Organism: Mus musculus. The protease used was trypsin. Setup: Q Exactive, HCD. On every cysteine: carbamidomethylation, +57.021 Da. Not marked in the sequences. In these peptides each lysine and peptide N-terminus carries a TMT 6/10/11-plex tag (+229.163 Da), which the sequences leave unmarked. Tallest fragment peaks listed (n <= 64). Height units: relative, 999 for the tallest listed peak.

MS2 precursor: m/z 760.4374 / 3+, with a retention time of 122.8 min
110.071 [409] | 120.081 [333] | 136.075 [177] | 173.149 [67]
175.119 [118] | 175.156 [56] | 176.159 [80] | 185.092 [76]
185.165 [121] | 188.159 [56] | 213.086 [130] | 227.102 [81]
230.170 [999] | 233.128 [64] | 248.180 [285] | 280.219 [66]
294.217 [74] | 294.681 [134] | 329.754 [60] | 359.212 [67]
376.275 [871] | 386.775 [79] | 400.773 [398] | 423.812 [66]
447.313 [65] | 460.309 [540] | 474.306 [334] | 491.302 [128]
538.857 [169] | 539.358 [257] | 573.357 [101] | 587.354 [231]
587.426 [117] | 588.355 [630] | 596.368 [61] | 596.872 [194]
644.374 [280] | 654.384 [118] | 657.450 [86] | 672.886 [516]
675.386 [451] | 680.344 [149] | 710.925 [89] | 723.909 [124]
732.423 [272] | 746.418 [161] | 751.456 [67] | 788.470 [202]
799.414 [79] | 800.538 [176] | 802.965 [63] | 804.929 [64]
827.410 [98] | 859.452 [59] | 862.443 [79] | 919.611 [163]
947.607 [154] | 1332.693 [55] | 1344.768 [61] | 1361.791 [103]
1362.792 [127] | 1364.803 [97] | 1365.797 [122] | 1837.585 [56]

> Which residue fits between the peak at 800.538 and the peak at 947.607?
The peaks are 147.069 apart, matching phenylalanine (F) with residue mass 147.068.

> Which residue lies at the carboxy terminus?
Lysine, i.e. K.

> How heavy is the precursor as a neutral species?
Using (m/z − 1.00728) × 3, the mass is 2278.290 Da.

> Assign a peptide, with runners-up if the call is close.
KVNFPENGFLSPDK, probability 99%

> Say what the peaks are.
y1 (376.275), y2 (491.302), y3 (588.355), y3 2+ (294.681), y4 (675.386), y5 (788.470), y10 (1332.693), b1 (587.426), b1 2+ (294.217), b3 (800.538), b3 2+ (400.773), b4 (947.607), b4 2+ (474.306), b6 2+ (587.354), b7 2+ (644.374), b8 (1344.768), b8 2+ (672.886), b9 2+ (746.418), b10 2+ (802.965), a4 (919.611), int SP (185.092), int PD (213.086), int PE (227.102), imm(F) (120.081), tag ion (230.170)

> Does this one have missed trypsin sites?
1; cleavage was missed after K1.